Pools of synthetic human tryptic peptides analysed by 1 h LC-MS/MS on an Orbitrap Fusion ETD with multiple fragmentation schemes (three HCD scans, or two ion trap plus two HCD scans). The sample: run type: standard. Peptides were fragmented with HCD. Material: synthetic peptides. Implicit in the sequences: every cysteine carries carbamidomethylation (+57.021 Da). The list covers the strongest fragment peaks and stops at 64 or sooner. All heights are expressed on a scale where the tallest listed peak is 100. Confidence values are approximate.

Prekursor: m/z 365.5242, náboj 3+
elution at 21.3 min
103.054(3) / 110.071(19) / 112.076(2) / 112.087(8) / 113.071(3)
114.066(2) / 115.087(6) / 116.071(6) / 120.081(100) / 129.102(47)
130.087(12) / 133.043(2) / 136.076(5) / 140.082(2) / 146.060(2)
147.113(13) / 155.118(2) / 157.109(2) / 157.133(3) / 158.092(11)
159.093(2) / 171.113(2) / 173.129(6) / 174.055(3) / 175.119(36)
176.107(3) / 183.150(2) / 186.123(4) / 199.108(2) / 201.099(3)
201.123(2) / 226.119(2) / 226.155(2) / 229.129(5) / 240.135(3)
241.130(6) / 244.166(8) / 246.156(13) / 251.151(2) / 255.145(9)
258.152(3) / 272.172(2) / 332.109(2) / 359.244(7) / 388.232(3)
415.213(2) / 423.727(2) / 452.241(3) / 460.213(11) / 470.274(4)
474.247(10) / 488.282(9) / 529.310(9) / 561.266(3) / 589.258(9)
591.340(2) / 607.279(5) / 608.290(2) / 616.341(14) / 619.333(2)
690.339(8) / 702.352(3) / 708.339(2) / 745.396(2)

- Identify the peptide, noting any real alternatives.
  FTRSDELAR, 99%

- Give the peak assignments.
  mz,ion
120.081,imm F
175.119,y1
246.156,y2
460.213,internal TRSD
158.092,y1-NH3
474.247,y8 2+
488.282,y4
112.087,imm R-NH3
690.339,y6
359.244,y3
229.129,y2-NH3
607.279,b5
470.274,y4-H2O
415.213,y7-NH3 2+
157.109,y1-H2O
423.727,y7 2+
332.109,internal SDE

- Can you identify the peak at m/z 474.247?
  Peak m/z 474.247 -> y8 2+: the last 8 residues (TRSDELAR), charge 2+.

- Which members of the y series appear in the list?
  y1, y2, y3, y4, y6, y7 and y8.